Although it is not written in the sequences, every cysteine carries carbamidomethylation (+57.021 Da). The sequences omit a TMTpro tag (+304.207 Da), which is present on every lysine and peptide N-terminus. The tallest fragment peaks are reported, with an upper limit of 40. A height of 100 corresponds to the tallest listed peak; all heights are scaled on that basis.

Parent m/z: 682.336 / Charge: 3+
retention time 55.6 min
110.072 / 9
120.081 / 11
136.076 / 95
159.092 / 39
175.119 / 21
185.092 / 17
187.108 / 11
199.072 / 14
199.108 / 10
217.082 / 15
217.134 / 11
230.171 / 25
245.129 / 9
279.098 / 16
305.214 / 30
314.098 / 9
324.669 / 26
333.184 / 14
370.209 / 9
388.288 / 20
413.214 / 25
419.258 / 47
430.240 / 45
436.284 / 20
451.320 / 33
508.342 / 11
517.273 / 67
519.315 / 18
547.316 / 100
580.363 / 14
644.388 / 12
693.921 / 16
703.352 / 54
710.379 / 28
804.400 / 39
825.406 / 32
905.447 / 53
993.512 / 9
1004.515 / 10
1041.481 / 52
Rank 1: NQYDTDVTTWSPTGR [99%]
Theoretical neutral mass: 2043.9822 Da
Precursor neutral mass: 2043.986 Da
Residues the ladder does not order: T5-D6, P12-G14
Identified fragments:
547.316 → b(2)
136.076 → immonium Y
517.273 → y(5)
703.352 → y(6)
905.447 → y(8)
1041.481 → b(6)
419.258 → b(1)
430.240 → y(4)
804.400 → y(7)
159.092 → immonium W
825.406 → b(4)
305.214 → intact tag
710.379 → b(3)
413.214 → y(4)-NH3
175.119 → y(1)
185.092 → int. SP
279.098 → int. YD
217.082 → int. DT
199.072 → int. DT-H2O
1004.515 → y(9)
199.108 → int. PT

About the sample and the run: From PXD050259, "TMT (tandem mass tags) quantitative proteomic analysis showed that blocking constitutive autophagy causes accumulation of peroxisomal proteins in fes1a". Sample: Arabidopsis thaliana. The sample: material: seedlings; medium: MS solid medium. The peptides result from digestion with trypsin. The peptide ions were fragmented by HCD; the mass spectrometer was Q Exactive HF.